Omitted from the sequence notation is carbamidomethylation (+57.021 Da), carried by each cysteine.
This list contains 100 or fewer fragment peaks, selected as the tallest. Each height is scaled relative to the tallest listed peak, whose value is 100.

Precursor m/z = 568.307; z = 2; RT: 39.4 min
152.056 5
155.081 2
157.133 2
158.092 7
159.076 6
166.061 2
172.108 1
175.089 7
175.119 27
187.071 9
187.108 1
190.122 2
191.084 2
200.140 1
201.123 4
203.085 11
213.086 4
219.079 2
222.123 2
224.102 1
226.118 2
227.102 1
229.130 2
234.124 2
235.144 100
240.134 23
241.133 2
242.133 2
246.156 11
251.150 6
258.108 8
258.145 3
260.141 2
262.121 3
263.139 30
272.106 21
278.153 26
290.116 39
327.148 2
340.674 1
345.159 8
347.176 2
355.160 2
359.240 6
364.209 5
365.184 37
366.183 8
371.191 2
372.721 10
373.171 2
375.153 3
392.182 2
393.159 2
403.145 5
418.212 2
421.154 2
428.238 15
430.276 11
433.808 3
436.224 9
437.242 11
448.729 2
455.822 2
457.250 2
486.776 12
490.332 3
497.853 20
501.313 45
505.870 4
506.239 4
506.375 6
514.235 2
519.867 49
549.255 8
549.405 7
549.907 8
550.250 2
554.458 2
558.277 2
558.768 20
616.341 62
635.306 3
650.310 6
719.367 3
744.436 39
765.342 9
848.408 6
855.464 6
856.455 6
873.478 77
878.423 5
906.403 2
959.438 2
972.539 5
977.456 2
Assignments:
175.119 y1 +R
246.156 y2 +A
359.240 y3 +L
430.276 y4 +A
501.313 y5 +A
616.341 y6 +D
744.436 y7 +K
372.721 y7 2+
873.478 y8 +E
437.242 y8 2+
972.539 y9 +V
486.776 y9 2+
263.139 b2 +YV
392.182 b3 +E
635.306 b5 +KD
158.092 y1-NH3
229.130 y2-NH3
364.209 y7-NH3 2+
855.464 y8-H2O
856.455 y8-NH3
428.238 y8-H2O 2+
345.159 b6-NH3 2+
235.144 a2
159.076 int DA-CO
187.071 int DA
240.134 int EK-H2O
258.108 int DAA
258.145 int EK
355.160 int EKD-H2O
371.191 int DAAL
373.171 int EKD
Match: YVEKDAALAR (secure)
Elemental formula: C50H82N14O16 | Calculated monoisotopic mass: 1134.6033 Da | Explained intensity: 58% | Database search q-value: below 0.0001 | Protein match: Chaperone protein ClpB (clpB, Q5LND5) | Organism: Ruegeria pomeroyi | Precursor neutral mass: 1134.599 Da | Order taken from the database: none

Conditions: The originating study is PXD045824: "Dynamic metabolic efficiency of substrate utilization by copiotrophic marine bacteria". The study covers Alteromonas macleodii and Ruegeria pomeroyi DSS-3. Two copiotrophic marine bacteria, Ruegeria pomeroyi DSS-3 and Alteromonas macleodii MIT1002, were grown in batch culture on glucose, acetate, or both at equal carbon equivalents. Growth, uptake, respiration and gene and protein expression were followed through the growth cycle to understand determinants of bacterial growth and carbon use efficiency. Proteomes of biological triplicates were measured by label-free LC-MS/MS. The sample: strain: DSS-3; material: cells; medium: acetate. Cleavage enzyme: trypsin. Instrument | Orbitrap Fusion.